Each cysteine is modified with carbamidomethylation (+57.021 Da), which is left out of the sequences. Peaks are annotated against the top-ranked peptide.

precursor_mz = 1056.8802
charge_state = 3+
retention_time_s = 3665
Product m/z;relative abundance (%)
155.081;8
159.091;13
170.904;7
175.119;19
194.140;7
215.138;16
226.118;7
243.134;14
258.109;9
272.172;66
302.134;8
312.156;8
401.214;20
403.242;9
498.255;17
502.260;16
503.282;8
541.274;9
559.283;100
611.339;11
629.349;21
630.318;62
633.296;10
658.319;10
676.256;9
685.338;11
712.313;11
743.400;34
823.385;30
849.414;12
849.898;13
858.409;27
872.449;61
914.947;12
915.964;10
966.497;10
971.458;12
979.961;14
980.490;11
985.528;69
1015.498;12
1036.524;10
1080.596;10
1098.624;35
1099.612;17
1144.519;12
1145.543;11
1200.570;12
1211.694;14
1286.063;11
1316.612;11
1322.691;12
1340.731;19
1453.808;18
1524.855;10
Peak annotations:
559.28 → y5
985.53 → y9
272.17 → y2
630.32 → y6
872.45 → y8
1098.62 → y10
743.40 → b7
629.35 → b6
401.21 → y3
175.12 → y1
1340.73 → y12
1453.81 → y13
498.26 → b5-H2O
502.26 → y4
215.14 → b2
243.13 → int LE
1211.69 → y11
1015.50 → b10
611.34 → b6-H2O
1316.61 → b13
1524.86 → y14
1080.60 → y10-H2O
258.11 → int QE
541.27 → y5-H2O
302.13 → int TEA
Candidates, best first:
1. TLTEALNSGQEATAQEALELLIELAGTEPR, 99%
PTMs: none
Formula: C135H226N36O51
Calculated monoisotopic mass: 3167.6198 Da
Intensity explained: 66%
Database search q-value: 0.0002
Measured neutral mass: 3167.619 Da
Residues the ladder does not order: T1-L2, T3-L6, S8-Q10, E11-T13, A14-E16, E23-L24

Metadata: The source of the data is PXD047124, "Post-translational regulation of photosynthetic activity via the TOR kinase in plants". The biological source of the sample is Nicotiana benthamiana. Recorded for this sample: material: leaf; treatment: biotin labelling; time: 2 h; extract: streptavidin enrichment of biotinylated proteins. The digestion used trypsin. Fragmentation: HCD; instrument: Q Exactive.